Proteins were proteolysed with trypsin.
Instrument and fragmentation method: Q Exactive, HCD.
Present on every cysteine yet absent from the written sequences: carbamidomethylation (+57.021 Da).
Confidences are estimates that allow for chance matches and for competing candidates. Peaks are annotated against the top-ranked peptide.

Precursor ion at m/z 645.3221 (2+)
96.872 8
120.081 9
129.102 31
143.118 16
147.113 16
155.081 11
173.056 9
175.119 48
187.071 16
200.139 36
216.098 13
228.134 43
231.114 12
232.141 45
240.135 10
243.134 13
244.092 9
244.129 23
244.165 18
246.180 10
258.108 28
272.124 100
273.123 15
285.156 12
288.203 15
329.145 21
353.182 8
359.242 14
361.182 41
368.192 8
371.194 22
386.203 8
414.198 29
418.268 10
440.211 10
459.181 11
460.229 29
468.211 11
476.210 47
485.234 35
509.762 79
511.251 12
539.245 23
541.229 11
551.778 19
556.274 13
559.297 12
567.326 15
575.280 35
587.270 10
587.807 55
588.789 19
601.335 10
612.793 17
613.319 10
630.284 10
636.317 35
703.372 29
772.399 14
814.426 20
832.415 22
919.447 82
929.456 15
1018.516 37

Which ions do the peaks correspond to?
mz,ion
175.119,y1 +R
232.141,y2 +G
361.182,y3 +E
476.210,y4 +N(+0.98)
575.280,y5 +V
703.372,y6 +K
832.415,y7 +E
919.447,y8 +S
460.229,y8²⁺
1018.516,y9 +V
509.762,y9²⁺
559.297,y10²⁺ +V
587.807,y11²⁺ +G
173.056,b2 +DG
272.124,b3 +V
371.194,b4 +V
587.270,b6 +SE
814.426,b8 +KV
929.456,b9 +N(+0.98)
459.181,y4-NH3
353.182,b4-H2O
440.211,b5-H2O
244.129,a3
636.317,p-H2O²⁺
187.071,int EG

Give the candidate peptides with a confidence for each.
DGVVSEKVN(+0.98)EGR (0.99)